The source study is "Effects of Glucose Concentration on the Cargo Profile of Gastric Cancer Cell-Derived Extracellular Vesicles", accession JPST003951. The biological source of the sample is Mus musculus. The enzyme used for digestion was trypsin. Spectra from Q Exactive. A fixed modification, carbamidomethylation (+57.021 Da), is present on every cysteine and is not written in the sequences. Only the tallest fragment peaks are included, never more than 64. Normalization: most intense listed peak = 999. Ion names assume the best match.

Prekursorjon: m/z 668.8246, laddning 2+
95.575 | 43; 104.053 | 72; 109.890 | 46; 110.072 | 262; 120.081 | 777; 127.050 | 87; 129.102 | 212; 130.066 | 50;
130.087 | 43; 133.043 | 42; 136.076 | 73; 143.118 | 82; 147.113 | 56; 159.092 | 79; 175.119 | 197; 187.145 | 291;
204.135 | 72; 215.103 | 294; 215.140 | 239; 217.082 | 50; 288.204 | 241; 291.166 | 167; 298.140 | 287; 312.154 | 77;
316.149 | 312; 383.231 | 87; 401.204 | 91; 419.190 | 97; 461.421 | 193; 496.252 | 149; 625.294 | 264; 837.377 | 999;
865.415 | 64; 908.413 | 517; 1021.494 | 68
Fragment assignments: imm F = 120.081, y1 = 175.119, internal TI-CO = 187.145, b2 = 215.103, internal TI = 215.140, internal DT = 217.082, b3-H2O = 298.140, b3 = 316.149, internal TIAP = 383.231, internal DTIA = 401.204, y7++ = 419.190, y4 = 496.252, y5 = 625.294, y7 = 837.377, y8 = 908.413, y9 = 1021.494
Potential peptides:
1. VDTIAPDESFSR [99%]
Cleavages seen: 7 of 11 | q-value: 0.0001 | Source protein: Ephrin type-B receptor 3 (Ephb3, P54754) | Neutral mass: 1335.635 Da | Order not fixed by the main ion series: V1-D2, P6-D7, S9-S11